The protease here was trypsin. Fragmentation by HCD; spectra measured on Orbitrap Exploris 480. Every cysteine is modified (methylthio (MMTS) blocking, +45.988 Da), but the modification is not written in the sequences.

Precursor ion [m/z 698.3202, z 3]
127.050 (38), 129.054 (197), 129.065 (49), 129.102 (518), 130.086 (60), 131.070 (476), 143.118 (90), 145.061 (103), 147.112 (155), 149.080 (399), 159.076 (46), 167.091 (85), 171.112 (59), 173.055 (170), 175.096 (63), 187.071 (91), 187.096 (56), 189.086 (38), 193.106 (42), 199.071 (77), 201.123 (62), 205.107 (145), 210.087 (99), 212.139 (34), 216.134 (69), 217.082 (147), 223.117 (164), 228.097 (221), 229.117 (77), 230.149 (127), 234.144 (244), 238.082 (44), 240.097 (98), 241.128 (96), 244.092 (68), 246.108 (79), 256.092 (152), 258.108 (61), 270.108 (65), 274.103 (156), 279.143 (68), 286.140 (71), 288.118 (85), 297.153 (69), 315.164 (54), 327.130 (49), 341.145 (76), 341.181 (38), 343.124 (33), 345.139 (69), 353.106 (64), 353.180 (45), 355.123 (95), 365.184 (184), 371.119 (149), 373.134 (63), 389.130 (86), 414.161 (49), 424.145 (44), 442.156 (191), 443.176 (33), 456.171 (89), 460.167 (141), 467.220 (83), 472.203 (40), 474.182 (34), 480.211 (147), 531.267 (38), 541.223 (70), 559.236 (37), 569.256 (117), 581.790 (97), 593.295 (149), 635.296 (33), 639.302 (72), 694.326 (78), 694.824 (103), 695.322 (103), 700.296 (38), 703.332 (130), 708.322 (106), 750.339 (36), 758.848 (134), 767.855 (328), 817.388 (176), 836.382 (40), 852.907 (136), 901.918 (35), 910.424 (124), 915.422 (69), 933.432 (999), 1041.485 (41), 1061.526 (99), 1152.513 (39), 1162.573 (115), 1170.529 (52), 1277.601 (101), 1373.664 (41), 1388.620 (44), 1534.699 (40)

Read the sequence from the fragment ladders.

The precursor ion (m/z 698.3202, charge 3+) has a neutral mass of 2091.939 Da.

y ladder, read from the C-terminal end, beginning with water plus a proton (19.018):
y1 147.112: +128.094 = K
y2 234.144: +87.032 = S
y3 365.184: +131.040 = M
y4 480.211: +115.027 = D
y5 593.295: +113.084 = L/I
y6 708.322: +115.027 = D
y7 836.382: +128.060 = Q
y8 933.432: +97.050 = P
y9 1061.526: +128.094 = K
y10 1162.573: +101.047 = T
y11 1277.601: +115.028 = D
y13 1534.699: +257.098 = a gap (could be A + W, or E + Q, in either order)
Taking the last y ion from MH+ leaves 558.25 = a gap that this step does not resolve

Start at 1.007 (a proton) and follow the b series from the N-terminus:
b2 173.055: +172.048 = a gap (could be D + G, in either order)
b3 274.103: +101.048 = T
b4 389.130: +115.027 = D
b5 460.167: +71.037 = A
b6 559.236: +99.069 = V

Reading, N- to C-terminus: {172.048}TDAV{257.098}DTKPQDLDMSK (unresolved stretches are given as masses). L stands for leucine or isoleucine, which have the same mass.

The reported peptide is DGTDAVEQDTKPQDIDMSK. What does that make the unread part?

172.048 = DG (calculated 172.048)
257.098 = EQ (calculated 257.101)
Total: 2091.927 Da calculated, 2091.939 Da from the precursor.

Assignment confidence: probable, 90%
Explained peaks:
- y1-H2O, 129.102
- y1-NH3, 130.086
- int(AV-CO), 143.118
- a2, 145.061
- y1, 147.112
- int(GT), 159.076
- int(AV), 171.112
- b2, 173.055
- int(DA), 187.071
- int(TD-CO), 189.086
- int(TD-H2O), 199.071
- int(VE-CO), 201.123
- int(TK-H2O), 212.139
- y2-H2O, 216.134
- int(TD), 217.082
- int(VE), 229.117
- int(TK), 230.149
- y2, 234.144
- int(EQ-H2O), 240.097
- int(QD), 244.092
- a3, 246.108
- b3-H2O, 256.092
- int(EQ), 258.108
- int(TDA-H2O), 270.108
- b3, 274.103
- int(DAV), 286.140
- int(TDA), 288.118
- y5 2+, 297.153
- int(QDT-H2O), 327.130
- int(PQD), 341.145
- int(QDT), 345.139
- int(EQD-H2O), 355.123
- y3, 365.184
- b4-H2O, 371.119
- int(EQD), 373.134
- b4, 389.130
- b5-H2O, 442.156
- b5, 460.167
- y8 2+, 467.220
- int(VEQD), 472.203
- int(EQDT), 474.182
- y4, 480.211
- y9 2+, 531.267
- b6-H2O, 541.223
- b6, 559.236
- int(PQDID), 569.256
- y10 2+, 581.790
- y5, 593.295
- y11 2+, 639.302
- y12-H2O 2+, 694.326
- y12-NH3 2+, 694.824
- y12-NH3 2+ M+1, 695.322
- int(PQDIDM), 700.296
- y12 2+, 703.332
- y6, 708.322
- y13-H2O 2+, 758.848
- y13 2+, 767.855
- y14 2+, 817.388
- y7, 836.382
- y15 2+, 852.907
- y16 2+, 910.424
- y8-H2O, 915.422
- y8, 933.432
- y9, 1061.526
- y10, 1162.573
- y11, 1277.601
- y13, 1534.699